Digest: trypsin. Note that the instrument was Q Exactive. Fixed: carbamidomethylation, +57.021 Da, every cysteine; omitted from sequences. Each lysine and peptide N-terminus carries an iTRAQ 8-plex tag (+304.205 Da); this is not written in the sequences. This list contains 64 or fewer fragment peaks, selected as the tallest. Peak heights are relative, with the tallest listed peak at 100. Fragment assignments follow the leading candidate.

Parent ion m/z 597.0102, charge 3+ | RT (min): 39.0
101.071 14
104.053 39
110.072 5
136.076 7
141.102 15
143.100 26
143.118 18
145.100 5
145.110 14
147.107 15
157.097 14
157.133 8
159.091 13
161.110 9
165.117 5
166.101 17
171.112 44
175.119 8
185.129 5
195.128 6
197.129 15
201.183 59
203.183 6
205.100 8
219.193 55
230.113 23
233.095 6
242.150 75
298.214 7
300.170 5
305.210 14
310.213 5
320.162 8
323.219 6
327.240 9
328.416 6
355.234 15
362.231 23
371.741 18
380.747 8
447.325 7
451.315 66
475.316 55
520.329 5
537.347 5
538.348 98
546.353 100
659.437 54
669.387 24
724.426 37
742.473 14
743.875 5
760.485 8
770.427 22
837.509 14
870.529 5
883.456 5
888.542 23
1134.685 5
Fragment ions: 451.315 is y1 +K, 538.348 is y2 +S, 669.387 is y3 +M, 362.231 is b1 +G, 475.316 is b2 +L, 546.353 is b3 +A, 659.437 is b4 +L, 760.485 is b5 +T, 888.542 is b6 +Q, 883.456 is y5-18, 742.473 is b5-18, 870.529 is b6-18, 447.325 is a2, 157.133 is internal LA-28, 185.129 is internal LA, 205.100 is internal MT-28, 230.113 is internal TQ, 233.095 is internal MT, 101.071 is Q immonium, 104.053 is M immonium, 305.210 is whole tag
Rank 1: GLALTQMTMSK [very strong]
Formula: C63[13C]14H137N19[15N]2O22S2 | Error: -0.6 ppm | Matched intensity: 50% | Bonds covered: 9 of 10 | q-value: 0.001 | Stretches of unproven order: M7-T8